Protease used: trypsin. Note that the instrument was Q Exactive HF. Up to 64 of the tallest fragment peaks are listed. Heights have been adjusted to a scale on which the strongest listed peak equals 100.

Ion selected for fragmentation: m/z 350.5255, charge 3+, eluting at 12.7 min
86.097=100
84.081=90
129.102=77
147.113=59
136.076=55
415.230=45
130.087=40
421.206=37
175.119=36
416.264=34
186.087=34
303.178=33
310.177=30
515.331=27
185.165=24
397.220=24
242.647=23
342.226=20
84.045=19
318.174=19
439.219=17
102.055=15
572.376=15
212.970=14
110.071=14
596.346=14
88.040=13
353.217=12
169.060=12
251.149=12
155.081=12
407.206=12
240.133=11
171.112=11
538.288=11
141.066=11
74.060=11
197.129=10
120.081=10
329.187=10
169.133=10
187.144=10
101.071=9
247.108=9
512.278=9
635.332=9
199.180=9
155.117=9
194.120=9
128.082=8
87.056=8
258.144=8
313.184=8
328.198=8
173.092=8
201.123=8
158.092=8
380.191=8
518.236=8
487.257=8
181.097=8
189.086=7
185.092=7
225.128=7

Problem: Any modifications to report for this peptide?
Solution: No modification to report.

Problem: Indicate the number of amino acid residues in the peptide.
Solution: 9 residues in total.

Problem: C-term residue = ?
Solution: That is lysine (K).

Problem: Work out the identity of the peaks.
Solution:
y(1) +K: 147.113
y(1) 2+: 74.060
y(2) +Y: 310.177
y(3) +E: 439.219
y(4) +V: 538.288
y(5) 2+ +P: 318.174
b(3) +KQA: 328.198
b(4) +S: 415.230
b(5) +P: 512.278
y(1)-H2O: 129.102
y(1)-NH3: 130.087
y(3)-H2O: 421.206
b(2)-NH3: 240.133
b(2)-H2O 2+: 120.081
b(4)-H2O: 397.220
imm(E-H2O): 84.045
imm(K-NH3): 84.081
imm(Q): 101.071
imm(E): 102.055
imm(Y): 136.076

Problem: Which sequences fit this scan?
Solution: KQASPVEYK
Probability correct: 99%

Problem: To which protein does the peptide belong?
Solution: Calnexin (CANX, A7Z066), residues 508 to 516.

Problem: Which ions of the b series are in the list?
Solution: b3, b4 and b5.

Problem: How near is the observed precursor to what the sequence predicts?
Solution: The theoretical m/z is 350.5257, which gives an error of -0.6 ppm.